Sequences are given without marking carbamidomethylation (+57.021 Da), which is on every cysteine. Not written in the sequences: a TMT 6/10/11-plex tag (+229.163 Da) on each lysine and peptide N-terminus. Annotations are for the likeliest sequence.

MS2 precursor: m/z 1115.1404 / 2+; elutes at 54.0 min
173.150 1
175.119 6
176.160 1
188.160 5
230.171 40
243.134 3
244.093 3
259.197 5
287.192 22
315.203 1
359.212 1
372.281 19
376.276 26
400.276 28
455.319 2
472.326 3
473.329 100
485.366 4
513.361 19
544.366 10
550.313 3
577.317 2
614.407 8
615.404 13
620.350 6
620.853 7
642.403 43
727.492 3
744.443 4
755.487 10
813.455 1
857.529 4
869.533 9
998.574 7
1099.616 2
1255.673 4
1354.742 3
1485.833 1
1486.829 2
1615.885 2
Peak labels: 376.276 y1 +K, 473.329 y2 +P, 544.366 y3 +A, 615.404 y4 +A, 744.443 y5 +E, 857.529 y6 +L, 287.192 b1 +G, 400.276 b2 +I, 513.361 b3 +L, 642.403 b4 +E, 755.487 b5 +I, 869.533 b6 +N, 998.574 b7 +E, 1099.616 b8 +T, 1485.833 b12, 455.319 y2-H2O, 1255.673 b10-H2O, 1354.742 b11-H2O, 259.197 a1, 372.281 a2, 485.366 a3, 614.407 a4, 727.492 a5, 243.134 LE internal, 244.093 NE internal, 230.171 tag ion, 1486.829 b12 13C
First choice: GILEINETSSVLEAAPK
Assignment confidence: 99%
Intensity explained: 91%
Cleavages seen: 14 of 16
Measured neutral mass: 2228.266 Da

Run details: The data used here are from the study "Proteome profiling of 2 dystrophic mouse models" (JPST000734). The biological source of the sample is Mus musculus. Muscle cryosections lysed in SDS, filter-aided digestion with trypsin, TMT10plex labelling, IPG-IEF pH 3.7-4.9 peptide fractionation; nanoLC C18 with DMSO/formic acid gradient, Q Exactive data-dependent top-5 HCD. The sample: strain: C57BL/6 background; material: tibialis anterior muscle; health: mixed: healthy and Duchenne muscular dystrophy models; time: 80 weeks of age; multiplexed genotypes: wild type, mdx, mdx52 (3 mice each); fraction: IEF fraction 36. The protease here was trypsin. Instrument used: Q Exactive. Fragmentation used: HCD.